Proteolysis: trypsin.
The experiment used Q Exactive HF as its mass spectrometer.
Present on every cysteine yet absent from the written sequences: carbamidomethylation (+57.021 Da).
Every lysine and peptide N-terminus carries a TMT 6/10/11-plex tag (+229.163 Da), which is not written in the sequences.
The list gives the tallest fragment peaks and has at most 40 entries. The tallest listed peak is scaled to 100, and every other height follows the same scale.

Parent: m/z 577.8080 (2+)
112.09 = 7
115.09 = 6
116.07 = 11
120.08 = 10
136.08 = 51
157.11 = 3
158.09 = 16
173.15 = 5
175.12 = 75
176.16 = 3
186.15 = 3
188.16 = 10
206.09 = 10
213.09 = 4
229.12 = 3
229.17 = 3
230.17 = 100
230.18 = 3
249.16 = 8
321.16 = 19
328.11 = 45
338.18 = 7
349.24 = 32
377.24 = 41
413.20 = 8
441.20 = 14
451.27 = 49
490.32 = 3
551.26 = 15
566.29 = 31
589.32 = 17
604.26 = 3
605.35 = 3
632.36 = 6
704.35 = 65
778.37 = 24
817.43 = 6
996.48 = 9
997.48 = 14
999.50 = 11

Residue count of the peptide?
Residues: 7.

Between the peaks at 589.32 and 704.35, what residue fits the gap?
gap=115.03; residue=aspartate (D); residue mass=115.03

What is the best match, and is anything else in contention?
FPDDLYR, probability 99%

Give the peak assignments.
175.12 -> y1 +R; 338.18 -> y2 +Y; 451.27 -> y3 +L; 566.29 -> y4 +D; 778.37 -> y6 +PD; 377.24 -> b1 +F; 589.32 -> b3 +PD; 704.35 -> b4 +D; 817.43 -> b5 +L; 157.11 -> y1-H2O; 158.09 -> y1-NH3; 321.16 -> y2-NH3; 349.24 -> a1; 213.09 -> int. PD; 229.12 -> int. DL; 328.11 -> int. PDD; 441.20 -> int. PDDL; 604.26 -> int. PDDLY; 112.09 -> imm R-NH3; 120.08 -> imm F; 136.08 -> imm Y; 230.17 -> cleaved tag

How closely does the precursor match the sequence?
The computed m/z is 577.8058; the error is therefore +3.8 ppm.

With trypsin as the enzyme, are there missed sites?
Missed sites: 0.

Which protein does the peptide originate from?
NAD(P) transhydrogenase, mitochondrial (Nnt, Q61941), residues 101 to 107 (not unique: other genes encoding it, 1).